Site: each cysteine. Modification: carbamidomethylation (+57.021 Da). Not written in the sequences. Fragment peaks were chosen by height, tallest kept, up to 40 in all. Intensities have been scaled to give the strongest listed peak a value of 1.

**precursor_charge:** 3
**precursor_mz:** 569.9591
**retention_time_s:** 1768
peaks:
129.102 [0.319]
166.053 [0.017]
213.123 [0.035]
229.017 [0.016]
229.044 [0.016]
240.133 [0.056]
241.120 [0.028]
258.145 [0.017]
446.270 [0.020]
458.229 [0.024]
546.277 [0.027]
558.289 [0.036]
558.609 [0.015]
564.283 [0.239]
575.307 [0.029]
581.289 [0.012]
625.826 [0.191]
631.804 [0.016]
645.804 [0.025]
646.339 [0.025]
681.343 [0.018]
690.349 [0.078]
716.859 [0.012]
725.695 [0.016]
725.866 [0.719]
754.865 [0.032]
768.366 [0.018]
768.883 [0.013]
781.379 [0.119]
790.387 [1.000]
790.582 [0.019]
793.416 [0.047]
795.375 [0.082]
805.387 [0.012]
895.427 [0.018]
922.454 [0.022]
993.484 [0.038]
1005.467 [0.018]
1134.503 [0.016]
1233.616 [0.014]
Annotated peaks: 240.133 -> b2-H2O, 241.120 -> b2-NH3, 258.145 -> b2, 446.270 -> y4, 458.229 -> b4, 558.289 -> y5-NH3, 564.283 -> parent-NH3^3, 575.307 -> y5, 625.826 -> y11^2, 631.804 -> b11^2, 646.339 -> y6, 681.343 -> y12-H2O^2, 690.349 -> y12^2, 716.859 -> y13-H2O^2, 725.866 -> y13^2, 781.379 -> y14-H2O^2, 790.387 -> y14^2, 793.416 -> y7, 922.454 -> y8, 993.484 -> y9, 1233.616 -> y11-NH3
Best hit: KEAETRAEFAERTVA
Conf.: near certain
Also possible: nothing close
Modified residues: none
Chemical formula: C72H118N22O26
Share of listed intensity explained: 79%
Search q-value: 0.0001
Observed mass: 1706.855 Da

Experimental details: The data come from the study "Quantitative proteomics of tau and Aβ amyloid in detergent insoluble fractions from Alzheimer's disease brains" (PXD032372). Taxonomy: Homo sapiens. Experimental condition: material: frontal cortex; clinical group: Alzheimer's disease. The digest was prepared with Lys-N. Spectra from Orbitrap Eclipse, fragmentation method HCD.